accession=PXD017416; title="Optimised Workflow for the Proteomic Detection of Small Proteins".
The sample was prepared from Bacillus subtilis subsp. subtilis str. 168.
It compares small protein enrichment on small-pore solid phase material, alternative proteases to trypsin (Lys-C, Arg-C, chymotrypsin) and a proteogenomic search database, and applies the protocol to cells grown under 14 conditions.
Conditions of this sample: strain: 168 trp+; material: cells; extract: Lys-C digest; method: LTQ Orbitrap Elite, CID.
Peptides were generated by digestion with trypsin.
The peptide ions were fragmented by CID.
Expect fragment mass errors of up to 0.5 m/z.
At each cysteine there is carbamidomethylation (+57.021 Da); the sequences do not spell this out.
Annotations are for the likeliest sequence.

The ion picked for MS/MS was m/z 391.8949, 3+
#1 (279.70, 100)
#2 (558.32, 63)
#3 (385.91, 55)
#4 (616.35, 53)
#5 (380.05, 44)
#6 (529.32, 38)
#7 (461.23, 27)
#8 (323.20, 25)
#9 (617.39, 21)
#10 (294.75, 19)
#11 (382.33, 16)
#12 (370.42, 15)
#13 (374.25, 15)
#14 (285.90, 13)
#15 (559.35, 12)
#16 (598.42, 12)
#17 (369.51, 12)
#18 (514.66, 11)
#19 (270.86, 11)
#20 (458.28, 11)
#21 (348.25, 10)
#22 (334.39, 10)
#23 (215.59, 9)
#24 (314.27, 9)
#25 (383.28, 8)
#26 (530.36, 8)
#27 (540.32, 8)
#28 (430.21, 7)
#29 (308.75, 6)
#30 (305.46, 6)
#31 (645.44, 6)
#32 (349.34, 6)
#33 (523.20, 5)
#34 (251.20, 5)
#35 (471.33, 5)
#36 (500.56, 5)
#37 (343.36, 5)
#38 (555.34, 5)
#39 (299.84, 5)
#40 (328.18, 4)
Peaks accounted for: 279.70 is y5^2, 558.32 is y5, 385.91 is precursor-18^3, 616.35 is b6, 529.32 is b5, 461.23 is y4, 323.20 is y6^2, 617.39 is b6 isotope, 374.25 is y3, 559.35 is y5 isotope, 458.28 is b4, 348.25 is b7-18^2, 314.27 is y6-18^2, 530.36 is b5 isotope, 540.32 is y5-18, 308.75 is b6^2, 645.44 is y6, 328.18 is b3-17
Call: SRTIASPSARK 0.99
Modifications: none; Elemental formula: C48H88N18O16; Theoretical neutral mass: 1172.6626 Da; Bonds covered: 5 of 10; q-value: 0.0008; Source protein: Dihydrolipoyllysine-residue succinyltransferase component of 2-oxoglutarate dehydrogenase complex (odhB, P16263); Location: 120-130; Protein's organism: Bacillus subtilis; Precursor neutral mass: 1172.663 Da